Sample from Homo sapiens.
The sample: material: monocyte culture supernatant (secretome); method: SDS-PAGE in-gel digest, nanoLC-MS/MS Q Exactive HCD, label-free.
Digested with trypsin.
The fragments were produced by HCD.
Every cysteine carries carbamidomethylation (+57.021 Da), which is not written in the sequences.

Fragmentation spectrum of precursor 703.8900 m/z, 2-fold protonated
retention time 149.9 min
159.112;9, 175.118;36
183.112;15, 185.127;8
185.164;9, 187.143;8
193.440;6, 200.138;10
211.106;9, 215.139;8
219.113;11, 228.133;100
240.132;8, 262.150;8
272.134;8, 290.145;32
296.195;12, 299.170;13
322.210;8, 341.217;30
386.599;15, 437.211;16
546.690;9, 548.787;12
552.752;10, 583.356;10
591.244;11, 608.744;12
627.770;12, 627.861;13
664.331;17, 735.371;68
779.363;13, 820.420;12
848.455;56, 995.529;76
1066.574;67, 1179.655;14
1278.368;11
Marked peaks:
175.118: y1
290.145: y2
437.211: y3
664.331: y5
735.371: y6
848.455: y7
995.529: y8
1066.574: y9
1179.655: y10
228.133: b2
341.217: b3
272.134: y2-H2O
211.106: b2-NH3
200.138: a2
185.127: internal LA
219.113: internal AF
299.170: internal NLA
Match: LNLAFIANLFN[Deamidated]R
Confidence: 99%
Mods: deamidation on N11
Formula: C66H103N17O17
Theoretical neutral mass: 1405.7718 Da
Precursor error: -4.5 ppm
Bonds covered: 9 of 11
Protein: Plastin-2 (LCP1, P13796)
Neutral mass: 1405.765 Da